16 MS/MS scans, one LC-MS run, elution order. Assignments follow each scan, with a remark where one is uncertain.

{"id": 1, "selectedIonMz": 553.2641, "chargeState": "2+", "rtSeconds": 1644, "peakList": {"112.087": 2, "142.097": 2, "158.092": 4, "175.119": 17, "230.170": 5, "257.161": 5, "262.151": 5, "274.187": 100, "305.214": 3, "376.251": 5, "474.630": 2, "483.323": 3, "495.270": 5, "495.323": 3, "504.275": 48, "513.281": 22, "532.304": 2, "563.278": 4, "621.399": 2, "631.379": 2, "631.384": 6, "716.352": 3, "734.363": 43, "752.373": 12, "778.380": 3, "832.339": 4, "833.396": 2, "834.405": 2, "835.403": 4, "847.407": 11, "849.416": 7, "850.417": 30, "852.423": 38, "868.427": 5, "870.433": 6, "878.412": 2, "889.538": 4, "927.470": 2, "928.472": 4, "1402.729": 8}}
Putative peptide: (+304.21)-AS(+79.97)SSDVR
Match probability: 95%
Alternatives: nothing close
Modified residues: a TMTpro tag on the N-terminus and phosphorylation on S2 | Source protein: Utrophin (Utrn, E9Q6R7) | Location: 2295-2301 | Protein's organism: Mus musculus | Precursor neutral mass: 1104.514 Da | Residues the ladder does not order: S3-D5
Peak identities:
* 112.087 = immonium R-NH3
* 158.092 = y1-NH3
* 175.119 = y1
* 257.161 = y2-NH3
* 274.187 = y2
* 305.214 = whole tag
* 376.251 = b1
* 504.275 = prec-H3PO4++
* 532.304 = b3-H3PO4
* 563.278 = y5
* 734.363 = b5-H3PO4
* 832.339 = b5

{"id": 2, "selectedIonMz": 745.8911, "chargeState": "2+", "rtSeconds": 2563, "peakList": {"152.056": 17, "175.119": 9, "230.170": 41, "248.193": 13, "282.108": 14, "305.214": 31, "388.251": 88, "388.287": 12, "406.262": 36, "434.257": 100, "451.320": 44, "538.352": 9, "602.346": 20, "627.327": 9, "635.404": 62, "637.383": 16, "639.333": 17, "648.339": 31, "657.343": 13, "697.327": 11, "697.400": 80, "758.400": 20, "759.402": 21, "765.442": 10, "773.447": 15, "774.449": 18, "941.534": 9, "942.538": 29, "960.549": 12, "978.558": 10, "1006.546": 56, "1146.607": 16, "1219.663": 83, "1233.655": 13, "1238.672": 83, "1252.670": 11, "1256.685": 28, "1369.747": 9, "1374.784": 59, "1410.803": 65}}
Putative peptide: (+304.21)-EPASS(+79.97)PSK(+304.21)
Match probability: 75%
Alternatives: (+304.21)-EPAS(+79.97)SPSK(+304.21) (confidence 20%)
Source protein: Nuclear receptor corepressor 2 (Ncor2, Q9WU42) | Location: 1925-1932 | Protein's organism: Mus musculus | Precursor neutral mass: 1489.768 Da
Peak identities (best match):
* 305.214 = whole tag
* 406.262 = a1
* 434.257 = b1
* 451.320 = y1
* 538.352 = y2
* 602.346 = b3
* 635.404 = y3
* 758.400 = b5-H3PO4

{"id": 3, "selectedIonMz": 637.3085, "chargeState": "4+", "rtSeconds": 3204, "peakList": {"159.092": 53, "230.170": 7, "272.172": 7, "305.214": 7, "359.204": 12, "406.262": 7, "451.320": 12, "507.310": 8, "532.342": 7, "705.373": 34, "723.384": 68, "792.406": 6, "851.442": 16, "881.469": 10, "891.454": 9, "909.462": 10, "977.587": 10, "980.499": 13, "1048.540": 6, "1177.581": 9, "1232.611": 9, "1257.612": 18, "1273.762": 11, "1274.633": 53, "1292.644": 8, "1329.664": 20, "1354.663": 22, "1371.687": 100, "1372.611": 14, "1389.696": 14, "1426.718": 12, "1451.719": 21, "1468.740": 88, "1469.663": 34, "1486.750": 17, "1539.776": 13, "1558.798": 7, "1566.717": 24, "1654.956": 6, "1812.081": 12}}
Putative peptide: (+304.21)-TTESWAPPPENVNHRS(+79.97)PSR
Match probability: 98%
Alternatives: nothing close
Modified residues: a TMTpro tag on the N-terminus and phosphorylation on S16 | Source protein: Ribonuclease 3 (Drosha, Q5HZJ0) | Location: 339-357 | Protein's organism: Mus musculus | Precursor neutral mass: 2545.205 Da | Residues the ladder does not order: E3-S4, P9-S16, P17-R19
Peak identities:
* 159.092 = immonium W
* 305.214 = whole tag
* 359.204 = y3
* 406.262 = b1
* 507.310 = b2
* 705.373 = b4-H2O
* 723.384 = b4
* 881.469 = a5
* 891.454 = b5-H2O
* 909.462 = b5
* 980.499 = b6
* 1048.540 = y9-H3PO4
* 1177.581 = y10-H3PO4
* 1274.633 = y11-H3PO4
* 1371.687 = y12-H3PO4
* 1372.611 = y11
* 1468.740 = y13-H3PO4
* 1469.663 = y12
* 1539.776 = y14-H3PO4
* 1566.717 = y13

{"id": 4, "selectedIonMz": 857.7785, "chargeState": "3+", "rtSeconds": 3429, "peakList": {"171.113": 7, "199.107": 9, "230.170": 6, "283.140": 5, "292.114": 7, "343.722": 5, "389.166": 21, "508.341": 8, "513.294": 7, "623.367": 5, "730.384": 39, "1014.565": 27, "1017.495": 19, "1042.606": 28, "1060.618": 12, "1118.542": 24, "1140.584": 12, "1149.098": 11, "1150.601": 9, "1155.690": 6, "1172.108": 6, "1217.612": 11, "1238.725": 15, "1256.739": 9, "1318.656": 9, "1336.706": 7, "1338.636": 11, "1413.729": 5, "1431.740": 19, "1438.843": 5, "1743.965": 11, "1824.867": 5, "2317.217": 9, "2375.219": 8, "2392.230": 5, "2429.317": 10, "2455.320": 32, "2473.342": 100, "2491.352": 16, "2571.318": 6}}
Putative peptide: (+304.21)-RRS(+79.97)IQDLTVTGTEPGQVSSR
Match probability: 90%
Alternatives: nothing close
Modified residues: a TMTpro tag on the N-terminus and phosphorylation on S3 | Source protein: Mitogen-activated protein kinase kinase kinase 7 (Map3k7, Q62073) | Location: 410-429 | Protein's organism: Mus musculus | Precursor neutral mass: 2570.314 Da | Residues the ladder does not order: R1-D6, G11-E13, P14-R20
Peak identities:
* 283.140 = int. PGQ
* 343.722 = b3-H3PO4++
* 389.166 = int. TGTE
* 730.384 = y7
* 1017.495 = y10
* 1042.606 = b6-H3PO4
* 1118.542 = y11
* 1140.584 = b6
* 1155.690 = b7-H3PO4
* 1217.612 = y12
* 1256.739 = b8-H3PO4
* 1318.656 = y13
* 1336.706 = b8-H2O
* 1413.729 = y14-H2O
* 1431.740 = y14
* 1743.965 = b13-H3PO4
* 2571.318 = prec

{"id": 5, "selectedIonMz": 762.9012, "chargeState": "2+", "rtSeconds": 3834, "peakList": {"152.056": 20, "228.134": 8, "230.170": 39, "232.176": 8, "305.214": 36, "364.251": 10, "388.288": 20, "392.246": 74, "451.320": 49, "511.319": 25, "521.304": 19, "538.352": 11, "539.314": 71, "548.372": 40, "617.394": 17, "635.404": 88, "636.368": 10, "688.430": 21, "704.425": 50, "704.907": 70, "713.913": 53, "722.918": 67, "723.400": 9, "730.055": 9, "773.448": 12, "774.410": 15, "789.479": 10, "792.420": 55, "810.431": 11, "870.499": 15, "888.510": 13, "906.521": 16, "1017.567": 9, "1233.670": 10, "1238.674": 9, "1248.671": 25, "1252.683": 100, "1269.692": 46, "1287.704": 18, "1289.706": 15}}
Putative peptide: (+304.21)-SFPSS(+79.97)PSK(+304.21)
Match probability: 98%
Alternatives: nothing close
Modified residues: a TMTpro tag on the N-terminus, phosphorylation on S5 and a TMTpro tag on K8 | Source protein: Histone-lysine N-methyltransferase EHMT2 (Ehmt2, Q9Z148) | Location: 168-175 | Protein's organism: Mus musculus | Precursor neutral mass: 1523.788 Da | Residues the ladder does not order: none
Peak identities:
* 305.214 = whole tag
* 364.251 = a1
* 392.246 = b1
* 451.320 = y1
* 511.319 = a2
* 521.304 = b2-H2O
* 538.352 = y2
* 539.314 = b2
* 617.394 = y3-H2O
* 635.404 = y3
* 636.368 = b3
* 704.425 = y4-H3PO4
* 713.913 = prec-H3PO4++
* 723.400 = b4
* 792.420 = b5-H3PO4
* 888.510 = y6-H3PO4

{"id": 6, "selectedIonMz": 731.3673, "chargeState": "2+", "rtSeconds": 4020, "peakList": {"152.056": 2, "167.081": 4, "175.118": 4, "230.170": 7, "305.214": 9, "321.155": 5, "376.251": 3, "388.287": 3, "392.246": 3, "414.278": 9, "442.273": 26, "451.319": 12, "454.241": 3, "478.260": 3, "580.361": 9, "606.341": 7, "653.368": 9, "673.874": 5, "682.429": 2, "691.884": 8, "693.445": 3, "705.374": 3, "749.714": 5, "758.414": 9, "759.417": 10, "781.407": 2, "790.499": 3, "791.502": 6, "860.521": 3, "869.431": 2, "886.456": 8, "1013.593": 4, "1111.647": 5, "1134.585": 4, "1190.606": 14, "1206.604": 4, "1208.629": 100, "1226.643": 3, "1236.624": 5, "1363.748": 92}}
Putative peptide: (+304.21)-SVDS(+79.97)SLGGLSR
Match probability: 45%
Alternatives: (+304.21)-SVDSS(+79.97)LGGLSR (confidence 30%); (+304.21)-SVDSSLGGLS(+79.97)R (confidence 15%)
Source protein: Integrin beta-1-binding protein 1 (Itgb1bp1, O35671) | Location: 25-35 | Protein's organism: Mus musculus | Precursor neutral mass: 1460.720 Da
Peak identities (best match):
* 175.118 = y1
* 305.214 = whole tag
* 392.246 = b1
* 606.341 = b3
* 758.414 = y8-H3PO4

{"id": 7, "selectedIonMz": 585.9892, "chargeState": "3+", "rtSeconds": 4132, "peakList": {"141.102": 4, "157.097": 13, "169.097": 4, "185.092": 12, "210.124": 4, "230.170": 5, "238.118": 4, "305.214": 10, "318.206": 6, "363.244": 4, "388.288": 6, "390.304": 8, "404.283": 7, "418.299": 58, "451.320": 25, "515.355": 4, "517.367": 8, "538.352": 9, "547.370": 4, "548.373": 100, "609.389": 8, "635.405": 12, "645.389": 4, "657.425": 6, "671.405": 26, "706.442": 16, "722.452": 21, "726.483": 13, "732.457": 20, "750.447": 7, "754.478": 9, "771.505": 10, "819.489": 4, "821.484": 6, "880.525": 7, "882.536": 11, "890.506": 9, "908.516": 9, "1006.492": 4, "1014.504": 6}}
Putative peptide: (+304.21)-LPSS(+79.97)PASPSPK(+304.21)
Match probability: 80%
Alternatives: (+304.21)-LPS(+79.97)SPASPSPK(+304.21) (confidence 15%)
Source protein: Band 4.1-like protein 1 (Epb41l1, Q9Z2H5) | Location: 538-548 | Protein's organism: Mus musculus | Precursor neutral mass: 1754.946 Da
Peak identities (best match):
* 141.102 = int. PA-CO
* 157.097 = int. PS-CO
* 169.097 = int. PA
* 185.092 = int. PS
* 305.214 = whole tag
* 318.206 = y3++
* 390.304 = a1
* 418.299 = b1
* 451.320 = y1
* 515.355 = b2
* 548.373 = y2
* 635.405 = y3
* 671.405 = b4-H3PO4
* 732.457 = y4
* 819.489 = y5
* 1006.492 = b7-H2O

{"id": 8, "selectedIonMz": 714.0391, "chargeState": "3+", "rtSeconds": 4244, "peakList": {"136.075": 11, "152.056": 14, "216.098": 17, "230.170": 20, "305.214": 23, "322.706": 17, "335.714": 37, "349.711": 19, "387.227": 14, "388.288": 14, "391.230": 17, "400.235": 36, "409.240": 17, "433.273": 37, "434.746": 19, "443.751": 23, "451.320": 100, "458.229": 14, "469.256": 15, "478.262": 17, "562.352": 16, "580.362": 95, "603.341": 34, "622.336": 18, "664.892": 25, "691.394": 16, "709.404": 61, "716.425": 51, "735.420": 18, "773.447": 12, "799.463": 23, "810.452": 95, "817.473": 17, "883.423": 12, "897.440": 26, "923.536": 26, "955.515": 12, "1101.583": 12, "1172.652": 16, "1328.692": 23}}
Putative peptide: (+304.21)-QTS(+79.97)LTSSQLTEEK(+304.21)
Match probability: 70%
Alternatives: (+304.21)-QT(+79.97)SLTSSQLTEEK(+304.21) (confidence 30%)
Source protein: Angiomotin-like protein 1 (Amotl1, Q9D4H4) | Location: 818-830 | Protein's organism: Mus musculus | Precursor neutral mass: 2139.095 Da
Peak identities (best match):
* 216.098 = int. SQ
* 305.214 = whole tag
* 433.273 = b1
* 451.320 = y1
* 562.352 = y2-H2O
* 580.362 = y2
* 603.341 = b3-H3PO4
* 691.394 = y3-H2O
* 709.404 = y3
* 716.425 = b4-H3PO4
* 810.452 = y4
* 817.473 = b5-H3PO4
* 897.440 = b5-H2O
* 923.536 = y5

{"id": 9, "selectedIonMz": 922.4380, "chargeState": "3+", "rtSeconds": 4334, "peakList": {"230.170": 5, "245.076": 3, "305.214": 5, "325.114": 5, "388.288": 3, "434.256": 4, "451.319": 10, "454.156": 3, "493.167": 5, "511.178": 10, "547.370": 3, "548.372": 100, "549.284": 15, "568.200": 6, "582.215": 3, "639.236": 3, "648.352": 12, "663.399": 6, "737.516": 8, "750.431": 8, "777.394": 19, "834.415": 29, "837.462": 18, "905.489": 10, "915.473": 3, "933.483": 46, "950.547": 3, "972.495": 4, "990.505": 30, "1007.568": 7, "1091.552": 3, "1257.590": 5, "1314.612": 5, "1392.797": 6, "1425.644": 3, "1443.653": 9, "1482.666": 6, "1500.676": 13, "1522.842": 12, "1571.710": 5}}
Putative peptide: (+304.21)-EDVEGVGTS(+79.97)DGEGAAGLSSDPK(+304.21)
Match probability: 98%
Alternatives: nothing close
Modified residues: a TMTpro tag on the N-terminus, phosphorylation on S9 and a TMTpro tag on K22 | Source protein: Anaphase-promoting complex subunit CDC26 (Cdc26, Q99JP4) | Location: 34-55 | Protein's organism: Mus musculus | Precursor neutral mass: 2764.292 Da | Residues the ladder does not order: S9-A15
Peak identities:
* 305.214 = whole tag
* 434.256 = b1
* 451.319 = y1
* 548.372 = y2
* 549.284 = b2
* 648.352 = b3
* 663.399 = y3
* 750.431 = y4
* 777.394 = b4
* 834.415 = b5
* 837.462 = y5
* 905.489 = a6
* 915.473 = b6-H2O
* 933.483 = b6
* 950.547 = y6
* 972.495 = b7-H2O
* 990.505 = b7
* 1007.568 = y7
* 1091.552 = b8

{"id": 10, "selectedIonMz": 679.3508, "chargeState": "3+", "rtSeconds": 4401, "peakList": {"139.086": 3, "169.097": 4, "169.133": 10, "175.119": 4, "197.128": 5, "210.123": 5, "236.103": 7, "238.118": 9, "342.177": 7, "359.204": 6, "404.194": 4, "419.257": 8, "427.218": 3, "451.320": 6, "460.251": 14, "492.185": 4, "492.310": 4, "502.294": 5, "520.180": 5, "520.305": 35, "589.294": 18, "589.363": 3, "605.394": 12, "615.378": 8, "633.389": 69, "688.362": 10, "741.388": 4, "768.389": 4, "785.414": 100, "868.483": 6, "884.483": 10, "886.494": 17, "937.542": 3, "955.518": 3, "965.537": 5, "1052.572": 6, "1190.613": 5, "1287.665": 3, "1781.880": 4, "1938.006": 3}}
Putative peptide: (+304.21)-NTLPSS(+79.97)PAVPVETPSR
Match probability: 75%
Alternatives: (+304.21)-NTLPS(+79.97)SPAVPVETPSR (confidence 20%)
Source protein: Zinc finger and BTB domain-containing protein 38 (Zbtb38, Q3LR78) | Location: 621-636 | Protein's organism: Mus musculus | Precursor neutral mass: 2035.031 Da
Peak identities (best match):
* 169.097 = int. PA
* 169.133 = int. VP-CO
* 175.119 = y1
* 197.128 = int. VP
* 342.177 = y3-NH3
* 359.204 = y3
* 419.257 = b1
* 427.218 = int. PVET
* 460.251 = y4
* 492.310 = a2
* 502.294 = b2-H2O
* 520.180 = int. PSS(+79.97)PA
* 520.305 = b2
* 589.294 = y5
* 605.394 = a3
* 615.378 = b3-H2O
* 633.389 = b3
* 688.362 = y6
* 768.389 = y7-NH3
* 785.414 = y7
* 884.483 = y8
* 886.494 = b6-H3PO4
* 955.518 = y9
* 1052.572 = y10

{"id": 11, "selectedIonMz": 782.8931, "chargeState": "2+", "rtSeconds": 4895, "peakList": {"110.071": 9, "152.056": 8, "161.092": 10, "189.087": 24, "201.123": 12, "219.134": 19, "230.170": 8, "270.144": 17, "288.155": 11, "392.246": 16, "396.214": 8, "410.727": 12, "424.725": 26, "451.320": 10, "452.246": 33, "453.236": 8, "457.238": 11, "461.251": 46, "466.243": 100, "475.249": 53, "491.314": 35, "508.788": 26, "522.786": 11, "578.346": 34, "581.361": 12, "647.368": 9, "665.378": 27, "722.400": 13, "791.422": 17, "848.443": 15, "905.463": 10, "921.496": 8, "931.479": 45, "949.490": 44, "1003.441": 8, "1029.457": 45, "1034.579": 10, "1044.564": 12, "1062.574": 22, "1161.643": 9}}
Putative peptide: (+304.21)-SVSSGS(+79.97)GTLVSTV
Match probability: 99%
Alternatives: nothing close
Modified residues: a TMTpro tag on the N-terminus and phosphorylation on S6 | Precursor neutral mass: 1563.772 Da | Residues the ladder does not order: S6-S11, T12-V13
Peak identities:
* 201.123 = y2-H2O
* 219.134 = y2
* 288.155 = y3-H2O
* 392.246 = b1
* 491.314 = b2
* 578.346 = b3
* 647.368 = b4-H2O
* 665.378 = b4
* 722.400 = b5
* 791.422 = b6-H3PO4
* 848.443 = b7-H3PO4
* 949.490 = b8-H3PO4
* 1029.457 = b8-H2O
* 1062.574 = b9-H3PO4
* 1161.643 = b10-H3PO4

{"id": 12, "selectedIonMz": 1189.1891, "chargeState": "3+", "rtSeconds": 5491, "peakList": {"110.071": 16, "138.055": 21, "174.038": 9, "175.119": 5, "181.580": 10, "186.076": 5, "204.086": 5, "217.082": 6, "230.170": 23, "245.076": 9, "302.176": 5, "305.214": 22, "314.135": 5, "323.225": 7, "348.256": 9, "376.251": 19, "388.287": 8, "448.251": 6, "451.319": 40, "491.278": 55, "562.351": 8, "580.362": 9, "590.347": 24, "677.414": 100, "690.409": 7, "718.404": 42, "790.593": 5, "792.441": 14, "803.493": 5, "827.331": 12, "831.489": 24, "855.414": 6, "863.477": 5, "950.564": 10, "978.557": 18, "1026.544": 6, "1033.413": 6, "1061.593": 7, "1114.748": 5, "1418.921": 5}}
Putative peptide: (+304.21)-ADVQLFM(+15.99)ADDAYS(+79.97)HHS(+79.97)GVDYADPEK(+304.21)
Match probability: 60%
Alternatives: (+304.21)-ADVQLFM(+15.99)ADDAY(+79.97)SHHS(+79.97)GVDYADPEK(+304.21) (confidence 20%); (+304.21)-ADVQLFM(+15.99)ADDAY(+79.97)S(+79.97)HHSGVDYADPEK(+304.21) (confidence 10%)
Precursor neutral mass: 3564.545 Da
Peak identities (best match):
* 110.071 = immonium H
* 305.214 = whole tag
* 348.256 = a1
* 376.251 = b1
* 451.319 = y1
* 491.278 = b2
* 562.351 = a3
* 580.362 = y2
* 590.347 = b3
* 677.414 = y3
* 690.409 = a4
* 718.404 = b4
* 792.441 = y4
* 803.493 = a5
* 831.489 = b5
* 863.477 = y5
* 950.564 = a6
* 978.557 = b6
* 1026.544 = y6
* 1061.593 = b7-CH4SO

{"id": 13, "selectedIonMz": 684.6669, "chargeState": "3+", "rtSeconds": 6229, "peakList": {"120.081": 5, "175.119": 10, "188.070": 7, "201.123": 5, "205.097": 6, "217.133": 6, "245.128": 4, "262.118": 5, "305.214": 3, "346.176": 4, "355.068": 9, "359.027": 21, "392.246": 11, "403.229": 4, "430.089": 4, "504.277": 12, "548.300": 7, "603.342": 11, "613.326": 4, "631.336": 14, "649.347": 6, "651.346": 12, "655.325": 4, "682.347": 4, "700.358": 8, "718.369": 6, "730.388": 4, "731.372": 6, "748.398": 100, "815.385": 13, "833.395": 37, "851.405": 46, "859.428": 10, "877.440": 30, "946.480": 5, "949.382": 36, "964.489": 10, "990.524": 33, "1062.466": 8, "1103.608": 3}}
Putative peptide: (+304.21)-SS(+79.97)STSDILEPFTVER
Match probability: 40%
Alternatives: (+304.21)-SSS(+79.97)TSDILEPFTVER (confidence 35%); (+304.21)-SSST(+79.97)SDILEPFTVER (confidence 10%); (+304.21)-SSSTS(+79.97)DILEPFTVER (confidence 10%)
Source protein: Ral GTPase-activating protein subunit alpha-1 (Ralgapa1, Q6GYP7) | Location: 794-808 | Protein's organism: Mus musculus | Precursor neutral mass: 2050.979 Da
Peak identities (best match):
* 120.081 = immonium F
* 175.119 = y1
* 201.123 = int. TV
* 217.133 = int. PF-CO
* 245.128 = int. PF
* 305.214 = whole tag
* 346.176 = int. PFT
* 392.246 = b1
* 403.229 = y3
* 504.277 = y4
* 548.300 = b3-H3PO4
* 649.347 = b4-H3PO4
* 651.346 = y5
* 730.388 = y6-H2O
* 731.372 = y6-NH3
* 748.398 = y6
* 851.405 = b6-H3PO4
* 859.428 = y7-H2O
* 877.440 = y7
* 949.382 = b6
* 964.489 = b7-H3PO4
* 990.524 = y8
* 1062.466 = b7
* 1103.608 = y9

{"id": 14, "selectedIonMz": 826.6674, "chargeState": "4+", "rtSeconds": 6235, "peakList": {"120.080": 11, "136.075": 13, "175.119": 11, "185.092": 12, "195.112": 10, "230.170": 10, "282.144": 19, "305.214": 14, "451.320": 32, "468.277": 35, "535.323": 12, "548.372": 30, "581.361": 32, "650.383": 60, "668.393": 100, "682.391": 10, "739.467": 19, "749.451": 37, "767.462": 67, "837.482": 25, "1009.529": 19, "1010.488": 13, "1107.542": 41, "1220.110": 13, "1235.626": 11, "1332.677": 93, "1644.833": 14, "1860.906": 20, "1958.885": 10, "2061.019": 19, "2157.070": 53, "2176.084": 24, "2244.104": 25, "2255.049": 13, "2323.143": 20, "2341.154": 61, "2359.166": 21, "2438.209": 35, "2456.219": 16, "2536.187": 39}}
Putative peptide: (+304.21)-YLSVPPSPSISESRS(+79.97)PPEGDTTLFLSR
Match probability: 45%
Alternatives: (+304.21)-YLSVPPS(+79.97)PSISESRSPPEGDTTLFLSR (confidence 25%); (+304.21)-YLSVPPSPSISES(+79.97)RSPPEGDTTLFLSR (confidence 10%)
Source protein: Death-inducer obliterator 1 (Dido1, Q8C9B9) | Location: 1021-1047 | Protein's organism: Mus musculus | Precursor neutral mass: 3302.640 Da
Peak identities (best match):
* 120.080 = immonium F
* 136.075 = immonium Y
* 175.119 = y1
* 185.092 = int. PS
* 195.112 = int. PP
* 282.144 = int. PPS
* 305.214 = whole tag
* 468.277 = b1
* 581.361 = b2
* 650.383 = b3-H2O
* 668.393 = b3
* 739.467 = a4
* 749.451 = b4-H2O
* 767.462 = b4
* 837.482 = y7
* 1009.529 = y9
* 1220.110 = y23-H3PO4++
* 1235.626 = y11
* 1332.677 = y12
* 1644.833 = y15-H3PO4
* 1860.906 = y17-H3PO4
* 1958.885 = y17
* 2061.019 = y19-H3PO4

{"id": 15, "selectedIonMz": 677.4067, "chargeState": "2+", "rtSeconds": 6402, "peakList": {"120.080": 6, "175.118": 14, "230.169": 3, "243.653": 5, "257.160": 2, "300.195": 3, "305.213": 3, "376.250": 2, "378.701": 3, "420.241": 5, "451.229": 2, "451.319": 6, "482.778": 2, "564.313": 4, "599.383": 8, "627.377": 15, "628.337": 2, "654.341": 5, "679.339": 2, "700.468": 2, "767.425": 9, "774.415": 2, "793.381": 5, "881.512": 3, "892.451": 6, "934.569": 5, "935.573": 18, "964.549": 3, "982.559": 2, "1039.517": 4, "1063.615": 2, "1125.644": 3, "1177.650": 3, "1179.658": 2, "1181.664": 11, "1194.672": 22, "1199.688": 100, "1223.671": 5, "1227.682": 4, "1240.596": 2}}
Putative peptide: (+304.21)-DFSLLTVVR
Match probability: 99%
Alternatives: nothing close
Modified residues: a TMTpro tag on the N-terminus | Source protein: Collagen alpha-2(XI) chain (Col11a2, Q64739) | Location: 83-91 | Protein's organism: Mus musculus | Precursor neutral mass: 1352.799 Da | Residues the ladder does not order: F2-S3, L5-V8
Peak identities:
* 120.080 = immonium F
* 175.118 = y1
* 257.160 = y2-NH3
* 305.213 = whole tag
* 420.241 = b1
* 654.341 = b3
* 700.468 = y6
* 767.425 = b4
* 934.569 = y8

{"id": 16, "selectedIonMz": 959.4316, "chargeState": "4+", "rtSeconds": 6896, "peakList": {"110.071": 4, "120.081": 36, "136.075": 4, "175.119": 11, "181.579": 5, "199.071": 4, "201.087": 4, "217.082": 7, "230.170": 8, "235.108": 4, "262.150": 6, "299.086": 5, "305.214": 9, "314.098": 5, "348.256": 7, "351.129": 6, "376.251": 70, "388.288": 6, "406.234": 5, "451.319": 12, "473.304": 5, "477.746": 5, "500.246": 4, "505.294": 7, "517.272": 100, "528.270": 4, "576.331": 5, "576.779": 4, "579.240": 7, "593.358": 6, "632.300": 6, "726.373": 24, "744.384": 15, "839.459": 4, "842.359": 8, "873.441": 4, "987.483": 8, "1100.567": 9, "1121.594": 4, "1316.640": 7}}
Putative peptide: (+304.21)-APS(+79.97)SDLDTDAEGDDFELLDQSELNQLDPASSR
Match probability: 45%
Alternatives: (+304.21)-APSS(+79.97)DLDTDAEGDDFELLDQSELNQLDPASSR (confidence 40%)
Source protein: Reticulophagy regulator 3 (Retreg3, Q9CQV4) | Location: 433-464 | Protein's organism: Mus musculus | Precursor neutral mass: 3833.697 Da
Peak identities (best match):
* 120.081 = immonium F
* 175.119 = y1
* 199.071 = int. DT-H2O
* 201.087 = int. AE
* 217.082 = int. DT
* 262.150 = y2
* 305.214 = whole tag
* 348.256 = a1
* 376.251 = b1
* 473.304 = b2
* 500.246 = y5-NH3
* 517.272 = y5
* 632.300 = y6
* 744.384 = b5-H3PO4
* 842.359 = b5
* 873.441 = y8
* 987.483 = y9
* 1100.567 = y10
* 1316.640 = y12

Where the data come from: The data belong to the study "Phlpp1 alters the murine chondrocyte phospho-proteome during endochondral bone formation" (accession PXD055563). Sample: Mus musculus. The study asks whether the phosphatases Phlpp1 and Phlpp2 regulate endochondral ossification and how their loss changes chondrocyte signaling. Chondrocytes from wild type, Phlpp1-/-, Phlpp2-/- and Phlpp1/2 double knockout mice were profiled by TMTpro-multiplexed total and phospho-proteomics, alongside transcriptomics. Experimental condition: material: chondrocytes; extract: phosphopeptide enriched (Fe-NTA); fraction: 03. Proteins were subjected to digestion with trypsin. Measurements were performed with Orbitrap Fusion Lumos as the instrument.